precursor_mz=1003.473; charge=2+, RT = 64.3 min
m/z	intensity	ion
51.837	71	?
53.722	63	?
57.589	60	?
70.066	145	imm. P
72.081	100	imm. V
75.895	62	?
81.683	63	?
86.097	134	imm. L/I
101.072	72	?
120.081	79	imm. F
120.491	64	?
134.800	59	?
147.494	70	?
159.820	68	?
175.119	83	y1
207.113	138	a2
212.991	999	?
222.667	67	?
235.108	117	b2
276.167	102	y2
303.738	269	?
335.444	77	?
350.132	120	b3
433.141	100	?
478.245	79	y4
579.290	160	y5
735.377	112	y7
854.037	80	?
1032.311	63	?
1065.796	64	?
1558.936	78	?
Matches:
#1 SFDTSM(+15.99)GFTPLAGVTMATR [fairly high]
Modified residues: oxidation on M6; Intensity explained: 36%; Backbone bonds with an ion: 7 of 18; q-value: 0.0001; Taxon: Fructobacillus tropaeoli; Order not fixed by the main ion series: S1-F2, T4-A12, G13-V14, M16-A17

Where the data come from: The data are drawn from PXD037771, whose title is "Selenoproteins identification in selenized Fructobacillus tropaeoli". The origin of the sample is Fructobacillus tropaeoli. Recorded for this sample: strain: CRL 2034; material: cell-free extract; medium: MRSf; time: 24 h growth; extract: size-exclusion chromatography selenium peak fraction, trypsin digest. Proteins were cut into peptides with trypsin. MS2 spectra: HCD, acquired on Q Exactive HF.